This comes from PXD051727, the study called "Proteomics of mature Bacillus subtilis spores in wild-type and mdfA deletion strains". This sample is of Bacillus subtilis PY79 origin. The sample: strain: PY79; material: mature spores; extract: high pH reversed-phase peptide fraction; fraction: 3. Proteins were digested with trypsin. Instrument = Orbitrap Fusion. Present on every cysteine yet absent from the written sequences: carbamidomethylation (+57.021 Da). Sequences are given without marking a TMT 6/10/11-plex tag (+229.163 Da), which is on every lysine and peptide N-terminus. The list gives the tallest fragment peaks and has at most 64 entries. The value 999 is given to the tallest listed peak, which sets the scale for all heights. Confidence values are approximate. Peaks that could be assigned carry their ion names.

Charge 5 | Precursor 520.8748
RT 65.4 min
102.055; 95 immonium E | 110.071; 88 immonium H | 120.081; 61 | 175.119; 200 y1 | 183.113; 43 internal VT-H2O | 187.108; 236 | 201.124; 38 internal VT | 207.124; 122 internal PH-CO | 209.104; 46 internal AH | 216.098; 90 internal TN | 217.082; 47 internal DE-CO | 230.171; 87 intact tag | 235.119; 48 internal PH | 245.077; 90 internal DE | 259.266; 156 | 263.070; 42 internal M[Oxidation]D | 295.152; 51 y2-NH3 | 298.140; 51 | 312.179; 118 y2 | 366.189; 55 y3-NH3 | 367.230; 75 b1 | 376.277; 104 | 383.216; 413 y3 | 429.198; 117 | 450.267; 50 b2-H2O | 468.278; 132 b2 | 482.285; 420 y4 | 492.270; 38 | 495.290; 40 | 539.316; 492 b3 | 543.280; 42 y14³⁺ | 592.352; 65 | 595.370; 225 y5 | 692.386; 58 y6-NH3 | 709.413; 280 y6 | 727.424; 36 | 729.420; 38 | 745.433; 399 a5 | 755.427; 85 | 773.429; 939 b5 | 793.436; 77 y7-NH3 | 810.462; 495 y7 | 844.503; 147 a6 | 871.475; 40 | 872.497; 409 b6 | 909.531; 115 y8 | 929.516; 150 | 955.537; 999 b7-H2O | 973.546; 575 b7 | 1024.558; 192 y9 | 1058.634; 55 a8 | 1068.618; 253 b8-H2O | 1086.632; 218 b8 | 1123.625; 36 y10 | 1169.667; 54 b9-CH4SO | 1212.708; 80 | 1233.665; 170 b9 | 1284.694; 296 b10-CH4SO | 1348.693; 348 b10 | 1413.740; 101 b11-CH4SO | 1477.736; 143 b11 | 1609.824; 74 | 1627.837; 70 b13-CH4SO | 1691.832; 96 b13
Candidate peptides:
1) HTAPHVTLM[Oxidation]DEVDVTNLVAHR | 99%
Elemental formula: C109[13C]4H183N32[15N]O35S
Explained intensity: 88%
Backbone bonds with an ion: 19 of 20
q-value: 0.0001
Protein: Dihydrolipoyllysine-residue acetyltransferase component of pyruvate dehydrogenase complex (pdhC, P21883)
Position in protein: 233-253
Neutral mass: 2599.338 Da